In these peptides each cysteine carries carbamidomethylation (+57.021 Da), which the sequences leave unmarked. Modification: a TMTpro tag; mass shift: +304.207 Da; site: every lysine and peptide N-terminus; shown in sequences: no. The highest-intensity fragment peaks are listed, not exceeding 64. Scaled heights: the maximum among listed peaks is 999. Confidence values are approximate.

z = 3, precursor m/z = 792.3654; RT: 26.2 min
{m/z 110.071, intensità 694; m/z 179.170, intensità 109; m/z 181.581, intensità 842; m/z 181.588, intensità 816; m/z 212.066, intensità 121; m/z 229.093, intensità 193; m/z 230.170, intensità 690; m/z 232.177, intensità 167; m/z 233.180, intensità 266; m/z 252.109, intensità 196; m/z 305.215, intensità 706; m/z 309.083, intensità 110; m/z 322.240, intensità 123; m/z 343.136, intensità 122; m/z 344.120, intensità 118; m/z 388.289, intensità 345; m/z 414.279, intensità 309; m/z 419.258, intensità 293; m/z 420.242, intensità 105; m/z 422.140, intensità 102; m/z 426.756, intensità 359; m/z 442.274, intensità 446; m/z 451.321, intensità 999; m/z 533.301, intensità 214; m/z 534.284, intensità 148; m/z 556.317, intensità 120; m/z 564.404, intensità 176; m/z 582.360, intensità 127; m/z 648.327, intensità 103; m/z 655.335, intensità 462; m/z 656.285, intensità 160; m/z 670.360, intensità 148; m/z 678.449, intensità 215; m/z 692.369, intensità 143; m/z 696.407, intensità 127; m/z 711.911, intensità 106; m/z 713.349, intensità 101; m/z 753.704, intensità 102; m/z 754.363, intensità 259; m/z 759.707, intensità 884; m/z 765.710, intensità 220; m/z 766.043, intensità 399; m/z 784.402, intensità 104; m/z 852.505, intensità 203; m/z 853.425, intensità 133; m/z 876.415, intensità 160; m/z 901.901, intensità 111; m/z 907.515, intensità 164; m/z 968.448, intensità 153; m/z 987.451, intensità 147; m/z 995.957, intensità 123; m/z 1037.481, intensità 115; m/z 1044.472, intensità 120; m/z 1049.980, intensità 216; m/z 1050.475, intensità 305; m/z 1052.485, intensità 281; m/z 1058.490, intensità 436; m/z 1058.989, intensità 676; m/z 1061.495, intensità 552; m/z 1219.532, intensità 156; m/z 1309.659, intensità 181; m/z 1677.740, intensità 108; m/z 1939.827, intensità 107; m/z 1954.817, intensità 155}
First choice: HNNNS[Phospho]DNNNDRNMK
Match confidence: near certain
Modified residues: phosphorylation on S5
Elemental formula: C78[13C]14H150N29[15N]4O36PS
Calculated monoisotopic mass: 2374.0731 Da
Precursor mass error: +0.5 ppm
Intensity explained: 37%
Bond coverage: 9 of 13
Order not shown by the fragments: S5-D6, N7-D10
Assignments:
{m/z 110.071, intensità 694 [Imm-H]; m/z 179.170, intensità 109 [?]; m/z 181.581, intensità 842 [?]; m/z 181.588, intensità 816 [?]; m/z 212.066, intensità 121 [?]; m/z 229.093, intensità 193 [?]; m/z 230.170, intensità 690 [?]; m/z 232.177, intensità 167 [?]; m/z 233.180, intensità 266 [?]; m/z 252.109, intensità 196 [?]; m/z 305.215, intensità 706 [tag ion]; m/z 309.083, intensità 110 [?]; m/z 322.240, intensità 123 [?]; m/z 343.136, intensità 122 [int. NNN]; m/z 344.120, intensità 118 [int. DNN]; m/z 388.289, intensità 345 [?]; m/z 414.279, intensità 309 [a_1]; m/z 419.258, intensità 293 [?]; m/z 420.242, intensità 105 [?]; m/z 422.140, intensità 102 [?]; m/z 426.756, intensità 359 [y_4++]; m/z 442.274, intensità 446 [b_1]; m/z 451.321, intensità 999 [y_1]; m/z 533.301, intensità 214 [?]; m/z 534.284, intensità 148 [?]; m/z 556.317, intensità 120 [b_2]; m/z 564.404, intensità 176 [?]; m/z 582.360, intensità 127 [y_2]; m/z 648.327, intensità 103 [?]; m/z 655.335, intensità 462 [y_8++]; m/z 656.285, intensità 160 [?]; m/z 670.360, intensità 148 [b_3]; m/z 678.449, intensità 215 [?]; m/z 692.369, intensità 143 [?]; m/z 696.407, intensità 127 [y_3]; m/z 711.911, intensità 106 [?]; m/z 713.349, intensità 101 [?]; m/z 753.704, intensità 102 [?]; m/z 754.363, intensità 259 [?]; m/z 759.707, intensità 884 [precursor-H3PO4+++]; m/z 765.710, intensità 220 [?]; m/z 766.043, intensità 399 [?]; m/z 784.402, intensità 104 [b_4]; m/z 852.505, intensità 203 [y_4]; m/z 853.425, intensità 133 [b_5-H3PO4]; m/z 876.415, intensità 160 [?]; m/z 901.901, intensità 111 [?]; m/z 907.515, intensità 164 [?]; m/z 968.448, intensità 153 [b_6-H3PO4]; m/z 987.451, intensità 147 [?]; m/z 995.957, intensità 123 [?]; m/z 1037.481, intensità 115 [?]; m/z 1044.472, intensità 120 [?]; m/z 1049.980, intensità 216 [?]; m/z 1050.475, intensità 305 [?]; m/z 1052.485, intensità 281 [?]; m/z 1058.490, intensità 436 [?]; m/z 1058.989, intensità 676 [?]; m/z 1061.495, intensità 552 [?]; m/z 1219.532, intensità 156 [?]; m/z 1309.659, intensità 181 [y_8]; m/z 1677.740, intensità 108 [?]; m/z 1939.827, intensità 107 [?]; m/z 1954.817, intensità 155 [?]}

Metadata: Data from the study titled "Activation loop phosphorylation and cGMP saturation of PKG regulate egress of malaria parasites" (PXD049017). Sample: Plasmodium falciparum 3D7. Experimental condition: strain: 3D7; material: schizonts; treatment: compound 2 for 2 h then washout for 15 min; extract: phosphopeptides (SMOAC TiO2 and Fe-NTA), high pH reversed-phase fraction; tmt mix: PKG-GFP control, pkg T695A and pkg T695E lines (rapamycin treated), 3 biological x 2 technical replicates; fraction: 4. Protein digestion was performed with trypsin. Spectra were acquired by HCD fragmentation; the instrument was Orbitrap Eclipse.